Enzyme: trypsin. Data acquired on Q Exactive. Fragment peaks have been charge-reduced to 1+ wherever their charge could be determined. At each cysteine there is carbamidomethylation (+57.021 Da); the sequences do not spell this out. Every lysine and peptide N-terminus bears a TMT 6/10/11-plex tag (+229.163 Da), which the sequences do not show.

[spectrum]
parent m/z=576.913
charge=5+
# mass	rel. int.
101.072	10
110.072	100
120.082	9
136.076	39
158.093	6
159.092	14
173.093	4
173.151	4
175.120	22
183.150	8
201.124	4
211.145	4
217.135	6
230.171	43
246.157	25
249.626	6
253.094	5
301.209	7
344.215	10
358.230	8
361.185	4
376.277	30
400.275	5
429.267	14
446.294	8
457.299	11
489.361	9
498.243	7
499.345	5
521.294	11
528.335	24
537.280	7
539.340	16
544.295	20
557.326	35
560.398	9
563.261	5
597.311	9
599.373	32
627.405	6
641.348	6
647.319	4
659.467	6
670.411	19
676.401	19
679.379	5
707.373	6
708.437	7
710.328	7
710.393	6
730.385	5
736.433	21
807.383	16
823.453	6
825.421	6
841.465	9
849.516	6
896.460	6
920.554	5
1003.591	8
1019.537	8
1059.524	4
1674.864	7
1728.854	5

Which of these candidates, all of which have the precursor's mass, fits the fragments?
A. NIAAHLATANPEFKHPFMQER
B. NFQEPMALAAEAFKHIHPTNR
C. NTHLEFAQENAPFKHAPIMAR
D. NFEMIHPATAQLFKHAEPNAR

Best fit: A

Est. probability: 99%
Peaks accounted for:
mz,ion
110.072,H immonium
230.171,whole tag
599.373,b4
528.335,b3
175.120,y1
736.433,b5
807.383,y6
457.299,b2
101.072,Q immonium
344.215,b1
120.082,F immonium
1003.591,b8-H2O
710.328,y5
1674.864,y11
708.437,a5
849.516,b6
158.093,y1-NH3
563.261,y4
920.554,b7